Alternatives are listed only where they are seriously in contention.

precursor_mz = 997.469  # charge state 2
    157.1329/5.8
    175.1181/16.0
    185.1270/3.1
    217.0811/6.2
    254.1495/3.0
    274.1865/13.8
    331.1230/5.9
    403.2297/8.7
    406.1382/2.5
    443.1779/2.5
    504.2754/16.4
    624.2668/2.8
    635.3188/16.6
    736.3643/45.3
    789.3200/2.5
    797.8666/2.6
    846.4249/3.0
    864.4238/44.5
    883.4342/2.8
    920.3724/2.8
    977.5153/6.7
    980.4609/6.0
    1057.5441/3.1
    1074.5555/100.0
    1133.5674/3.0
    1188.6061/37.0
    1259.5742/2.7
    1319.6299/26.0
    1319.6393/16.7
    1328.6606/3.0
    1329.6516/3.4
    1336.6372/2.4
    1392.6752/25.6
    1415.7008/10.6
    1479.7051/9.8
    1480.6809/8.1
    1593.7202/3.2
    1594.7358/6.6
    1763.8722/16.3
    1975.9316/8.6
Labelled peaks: 175.1181 [y1 +R], 274.1865 [y2 +V], 403.2297 [y3 +E], 504.2754 [y4 +T], 635.3188 [y5 +M], 736.3643 [y6 +T], 864.4238 [y7 +Q], 977.5153 [y8 +I], 1074.5555 [y9 +P], 1188.6061 [y10 +N], 1392.6752 [y12 +GM(ox)], 1479.7051 [y13 +S], 1593.7202 [y14 +N], 185.1270 [b2 +AL], 920.3724 [b9], 846.4249 [y7-H2O], 1057.5441 [y9-NH3], 1328.6606 [y12-CH4SO], 1415.7008 [y13-CH4SO], 254.1495 [b3-H2O], 789.3200 [b8-NH3], 157.1329 [a2], 217.0811 [int. SE], 331.1230 [int. SEN], 406.1382 [int. NSGM(ox)]
Matches:
1. ALSENSGM(ox)NPIQTMTEVR	0.99
Mods: oxidation on M8 | Chemical formula: C80H136N24O31S2 | Calculated monoisotopic mass: 1992.9245 Da | Matched intensity: 78% | Cleavages seen: 14 of 17 | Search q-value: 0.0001 | Source protein: T-complex protein 1 subunit epsilon (CCT5, P48643) | Protein positions: 461-478 | Protein's organism: Homo sapiens | Measured neutral mass: 1992.923 Da | Termini: one end was not made by the enzyme

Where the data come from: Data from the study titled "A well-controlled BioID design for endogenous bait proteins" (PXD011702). Sample from Homo sapiens. Conditions of this sample: strain: HCT116; material: cells; treatment: doxorubicin and biotin; dose: doxorubicin 1 µM; biotin 50 µM; time: 24 h; medium: McCoy's 5A with dialyzed FBS; extract: streptavidin enrichment of biotinylated proteins. enzyme=trypsin. The instrument used was Q Exactive. Fragment m/z values are singly charged equivalents where a charge could be assigned, and as recorded otherwise.